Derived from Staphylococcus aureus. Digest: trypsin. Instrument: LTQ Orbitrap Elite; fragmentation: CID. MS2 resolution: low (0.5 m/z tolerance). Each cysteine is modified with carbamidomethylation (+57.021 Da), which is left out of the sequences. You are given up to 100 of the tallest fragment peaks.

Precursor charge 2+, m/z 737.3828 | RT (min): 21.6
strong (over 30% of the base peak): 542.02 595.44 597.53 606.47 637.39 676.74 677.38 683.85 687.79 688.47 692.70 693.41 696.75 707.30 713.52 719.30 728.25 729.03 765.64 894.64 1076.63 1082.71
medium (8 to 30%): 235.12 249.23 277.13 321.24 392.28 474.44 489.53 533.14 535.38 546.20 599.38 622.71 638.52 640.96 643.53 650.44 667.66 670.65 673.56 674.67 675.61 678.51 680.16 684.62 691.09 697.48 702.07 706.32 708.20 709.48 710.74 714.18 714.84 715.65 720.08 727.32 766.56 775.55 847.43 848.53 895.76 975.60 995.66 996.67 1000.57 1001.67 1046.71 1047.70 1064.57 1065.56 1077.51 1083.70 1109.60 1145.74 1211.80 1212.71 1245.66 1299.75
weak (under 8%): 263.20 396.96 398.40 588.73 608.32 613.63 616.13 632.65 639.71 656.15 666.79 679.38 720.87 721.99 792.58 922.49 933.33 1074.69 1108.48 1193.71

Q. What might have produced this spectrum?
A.
1. VYESTEKYSVLR (99%)

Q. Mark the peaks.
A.
b(2)	263.20
b(3)	392.28
y(4)	474.44
y(9)^2	542.02
y(10)^2	606.47
y(5)	637.39
y(5) 13C	638.52
b(6)	709.48
precursor-H2O^2	728.25
y(6)	765.64
y(6) 13C	766.56
y(7)	894.64
y(7) 13C	895.76
y(8)	995.66
y(8) 13C	996.67
b(8)	1000.57
y(9)	1082.71
y(9) 13C	1083.70
y(10)-H2O	1193.71
y(10)	1211.80
y(10) 13C	1212.71
b(11)	1299.75

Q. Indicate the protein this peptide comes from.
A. GTPase Der (der, P64059), residues 239 to 250.

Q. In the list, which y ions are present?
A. y4, y5, y6, y7, y8, y9 and y10.